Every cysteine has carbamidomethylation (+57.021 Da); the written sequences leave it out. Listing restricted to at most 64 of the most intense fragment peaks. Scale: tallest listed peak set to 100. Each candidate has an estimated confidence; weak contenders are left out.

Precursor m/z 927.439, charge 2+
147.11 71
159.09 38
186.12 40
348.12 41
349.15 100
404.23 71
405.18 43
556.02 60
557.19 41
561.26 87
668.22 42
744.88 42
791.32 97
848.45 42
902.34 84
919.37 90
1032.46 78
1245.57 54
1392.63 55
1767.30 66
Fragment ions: 147.11 (y1), 561.26 (y6), 791.32 (y8), 919.37 (y9), 1032.46 (y10), 1245.57 (y12), 1392.63 (y13), 349.15 (b3), 186.12 (y2-18), 902.34 (y9-17)
Top candidate: NSFLFNVLQDDGGDQGK [confident]
Mods: none
Elemental formula: C80H120N22O29
Explained intensity: 61%
Cleavages seen: 8 of 16
Order not shown by the fragments: N1-F3, N6-V7, G12-G16

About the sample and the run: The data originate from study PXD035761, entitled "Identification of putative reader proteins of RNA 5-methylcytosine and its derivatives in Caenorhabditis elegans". The sample originates from Caenorhabditis elegans. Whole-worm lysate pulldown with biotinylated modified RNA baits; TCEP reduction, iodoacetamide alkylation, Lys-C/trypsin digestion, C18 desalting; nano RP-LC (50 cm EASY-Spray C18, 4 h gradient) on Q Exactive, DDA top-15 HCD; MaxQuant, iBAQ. Recorded for this sample: material: whole worm lysate, RNA bait pulldown; time: gravid adult; medium: NGM plates with E. coli HB101. The proteins were cleaved with trypsin. The spectra were recorded on Q Exactive. The software merged each recognised isotope cluster into one peak at charge 1.